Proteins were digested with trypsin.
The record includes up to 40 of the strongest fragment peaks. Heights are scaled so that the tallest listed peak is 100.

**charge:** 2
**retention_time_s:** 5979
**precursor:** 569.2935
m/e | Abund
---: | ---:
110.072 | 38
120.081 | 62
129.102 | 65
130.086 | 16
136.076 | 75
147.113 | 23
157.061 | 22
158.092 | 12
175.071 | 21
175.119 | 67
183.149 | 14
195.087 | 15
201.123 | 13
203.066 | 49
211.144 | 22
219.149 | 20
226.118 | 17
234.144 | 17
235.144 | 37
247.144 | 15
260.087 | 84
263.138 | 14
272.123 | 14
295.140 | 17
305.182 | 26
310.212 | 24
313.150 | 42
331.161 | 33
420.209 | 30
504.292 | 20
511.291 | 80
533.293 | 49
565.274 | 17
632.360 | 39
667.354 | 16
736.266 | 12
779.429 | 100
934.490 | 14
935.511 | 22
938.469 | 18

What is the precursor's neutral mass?
Subtract 1.00728 from the m/z and multiply the result by 2: 1136.572 Da.

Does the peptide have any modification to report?
No modifications to list.

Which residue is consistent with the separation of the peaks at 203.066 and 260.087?
They sit 57.021 apart, and that matches glycine (G) (residue mass 57.021).

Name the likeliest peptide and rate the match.
* SDGVFVLDASK - 99%

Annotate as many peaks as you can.
immonium F	120.081
y1-H2O	129.102
y1-NH3	130.086
y1	147.113
a2	175.071
b2	203.066
internal-VF-CO	219.149
y2	234.144
internal-VF	247.144
b3	260.087
internal-DGV	272.123
y3	305.182
y4	420.209
y5	533.293
y6	632.360
y7	779.429
y9	935.511

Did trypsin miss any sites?
No missed sites.

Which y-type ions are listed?
y1, y2, y3, y4, y5, y6, y7 and y9.

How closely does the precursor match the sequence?
The m/z calculates to 569.2930, so the error is +1.0 ppm.